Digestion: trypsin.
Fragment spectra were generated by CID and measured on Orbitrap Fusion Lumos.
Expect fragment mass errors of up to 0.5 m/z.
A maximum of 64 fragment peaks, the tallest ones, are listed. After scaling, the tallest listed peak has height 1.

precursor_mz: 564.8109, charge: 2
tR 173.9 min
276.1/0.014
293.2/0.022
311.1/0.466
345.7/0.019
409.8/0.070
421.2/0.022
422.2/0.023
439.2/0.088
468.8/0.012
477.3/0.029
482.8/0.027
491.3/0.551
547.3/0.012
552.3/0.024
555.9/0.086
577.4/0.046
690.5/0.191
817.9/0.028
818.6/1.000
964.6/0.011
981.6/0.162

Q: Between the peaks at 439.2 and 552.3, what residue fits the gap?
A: gap=113.1; residue=leucine or isoleucine (L/I); residue mass=113.1

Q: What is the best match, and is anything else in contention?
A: [TMT6plex]-FSLLQYE (prob. 99%)

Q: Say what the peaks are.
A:
311.1	y2
439.2	y3
552.3	y4
577.4	b3
690.5	b4
818.6	b5
981.6	b6
293.2	y2-H2O
421.2	y3-H2O
422.2	y3-NH3
964.6	b6-NH3
555.9	parent-H2O++

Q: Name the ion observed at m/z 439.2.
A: m/z 439.2 corresponds to y3, i.e. the last 3 residues (QYE), charge 1+.